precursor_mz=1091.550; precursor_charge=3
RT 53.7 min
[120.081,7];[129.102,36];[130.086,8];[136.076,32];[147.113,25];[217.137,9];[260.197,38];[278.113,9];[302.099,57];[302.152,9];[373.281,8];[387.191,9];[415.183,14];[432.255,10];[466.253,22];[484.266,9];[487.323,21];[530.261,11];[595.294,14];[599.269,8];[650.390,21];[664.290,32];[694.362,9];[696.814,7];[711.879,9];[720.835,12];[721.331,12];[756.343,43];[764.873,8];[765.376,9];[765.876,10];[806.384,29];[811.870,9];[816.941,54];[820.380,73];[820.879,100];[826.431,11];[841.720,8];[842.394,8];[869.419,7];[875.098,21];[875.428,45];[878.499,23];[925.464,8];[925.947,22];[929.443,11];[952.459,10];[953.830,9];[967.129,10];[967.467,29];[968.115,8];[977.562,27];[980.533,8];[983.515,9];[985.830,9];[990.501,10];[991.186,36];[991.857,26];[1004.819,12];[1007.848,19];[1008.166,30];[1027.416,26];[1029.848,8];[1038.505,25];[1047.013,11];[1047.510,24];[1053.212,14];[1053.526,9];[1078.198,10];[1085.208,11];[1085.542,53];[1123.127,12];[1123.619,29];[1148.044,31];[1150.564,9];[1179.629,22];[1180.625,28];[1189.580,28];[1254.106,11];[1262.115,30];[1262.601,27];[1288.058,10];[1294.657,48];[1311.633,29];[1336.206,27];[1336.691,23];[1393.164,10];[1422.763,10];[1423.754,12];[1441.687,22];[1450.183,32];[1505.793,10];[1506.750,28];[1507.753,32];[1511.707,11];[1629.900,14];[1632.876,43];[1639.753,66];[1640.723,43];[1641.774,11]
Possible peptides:
1. DADLWSSHDK[+42.0106]MLAQPLKDSDVEVYNIIK | fairly high, 90%
PTMs: acetylation on K10 | Molecular formula: C145H226N36O48S | Calculated monoisotopic mass: 3271.6071 Da | Matched intensity: 48% | Bond coverage: 18 of 27 | Observed mass: 3271.628 Da
What each peak is: 147.113 [y1]; 260.197 [y2]; 373.281 [y3]; 487.323 [y4]; 650.390 [y5]; 878.499 [y7]; 977.562 [y8]; 1179.629 [y10]; 1294.657 [y11]; 1422.763 [y12]; 711.879 [y12++]; 1632.876 [y14]; 816.941 [y14++]; 1123.619 [y19++]; 1336.691 [y23++]; 991.186 [y25+++]; 302.099 [b3]; 415.183 [b4]; 1027.416 [b9]; 599.269 [b10++]; 721.331 [b12++]; 1640.723 [b14]; 820.879 [b14++]; 925.947 [b16++]; 1047.510 [b18++]; 1262.601 [b22++]; 129.102 [y1-H2O]; 130.086 [y1-NH3]; 811.870 [b14-H2O++]; 1038.505 [b18-H2O++]; 1441.687 [b25-H2O++]; 387.191 [a4]; 1085.542 [parent-H2O+++]; 278.113 [internal-YN]; 302.152 [internal-K[+42.0106]M]; 136.076 [imm Y]; 1180.625 [y10 M+1]; 1423.754 [y12 M+1]

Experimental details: The sample comes from Homo sapiens. Proteins were cut into peptides with trypsin. Ions fragmented via HCD.